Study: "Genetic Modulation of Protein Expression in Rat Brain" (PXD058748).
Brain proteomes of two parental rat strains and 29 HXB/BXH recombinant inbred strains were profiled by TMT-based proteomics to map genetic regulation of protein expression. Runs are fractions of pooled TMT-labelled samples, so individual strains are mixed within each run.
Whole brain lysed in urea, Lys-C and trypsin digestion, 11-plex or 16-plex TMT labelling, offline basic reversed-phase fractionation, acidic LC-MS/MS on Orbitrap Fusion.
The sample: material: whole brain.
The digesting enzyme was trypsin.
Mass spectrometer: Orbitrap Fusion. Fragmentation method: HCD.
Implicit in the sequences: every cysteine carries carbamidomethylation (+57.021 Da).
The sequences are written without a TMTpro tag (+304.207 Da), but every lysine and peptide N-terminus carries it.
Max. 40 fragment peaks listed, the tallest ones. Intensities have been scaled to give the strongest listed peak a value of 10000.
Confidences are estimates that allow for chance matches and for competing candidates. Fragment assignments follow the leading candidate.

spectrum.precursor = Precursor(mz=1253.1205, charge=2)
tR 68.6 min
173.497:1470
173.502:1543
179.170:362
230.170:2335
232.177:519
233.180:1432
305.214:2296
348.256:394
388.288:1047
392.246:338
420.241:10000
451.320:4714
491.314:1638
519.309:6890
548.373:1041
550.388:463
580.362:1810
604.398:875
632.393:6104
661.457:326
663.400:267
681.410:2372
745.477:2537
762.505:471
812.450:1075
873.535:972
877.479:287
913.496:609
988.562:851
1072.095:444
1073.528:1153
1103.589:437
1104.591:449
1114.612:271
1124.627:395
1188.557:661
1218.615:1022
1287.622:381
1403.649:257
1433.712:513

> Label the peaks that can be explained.
420.241 [b1] | 519.309 [b2] | 632.393 [b3] | 451.320 [y1] | 745.477 [b4] | 681.410 [y3] | 305.214 [cleaved tag] | 580.362 [y2] | 491.314 [a2] | 1073.528 [y6] | 812.450 [y4] | 1218.615 [b8] | 873.535 [b5] | 604.398 [a3] | 988.562 [b6] | 1188.557 [y7] | 913.496 [y5] | 1104.591 [b7 iso1] | 1103.589 [b7] | 1287.622 [y8] | 392.246 [a1] | 663.400 [y3-H2O]

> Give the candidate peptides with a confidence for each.
DVILQDDDVDCTMTEK [0.99]

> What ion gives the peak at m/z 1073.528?
m/z 1073.528 represents y6, namely the last 6 residues (CTMTEK), charge 1+.

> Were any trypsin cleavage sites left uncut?
Count: 0.

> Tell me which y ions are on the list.
y1, y2, y3, y4, y5, y6, y7 and y8.